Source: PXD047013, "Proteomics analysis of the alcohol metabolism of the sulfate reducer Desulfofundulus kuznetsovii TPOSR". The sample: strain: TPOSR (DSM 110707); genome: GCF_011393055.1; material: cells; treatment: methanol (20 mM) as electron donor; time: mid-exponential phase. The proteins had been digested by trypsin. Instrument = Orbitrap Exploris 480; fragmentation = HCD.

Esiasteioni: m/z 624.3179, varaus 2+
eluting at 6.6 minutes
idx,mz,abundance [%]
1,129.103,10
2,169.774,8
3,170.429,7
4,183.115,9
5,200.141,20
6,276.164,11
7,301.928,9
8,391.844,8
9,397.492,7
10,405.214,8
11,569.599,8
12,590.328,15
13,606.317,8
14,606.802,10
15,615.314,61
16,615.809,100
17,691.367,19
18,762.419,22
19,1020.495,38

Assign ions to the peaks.
276.164 = y2 +TR, 405.214 = y3 +E, 590.328 = y5 +GK, 691.367 = y6 +T, 762.419 = y7 +A, 1020.495 = y9 +EE, 200.141 = a2, 615.314 = precursor-H2O(2+), 615.809 = precursor-NH3(2+)

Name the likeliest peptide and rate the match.
QVEEATGKETR 99%

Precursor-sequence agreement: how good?
The expected m/z is 624.3149, making the error +4.7 ppm.

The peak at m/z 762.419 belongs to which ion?
The identity of the m/z 762.419 peak is y7: the last 7 residues (ATGKETR), charge 1+.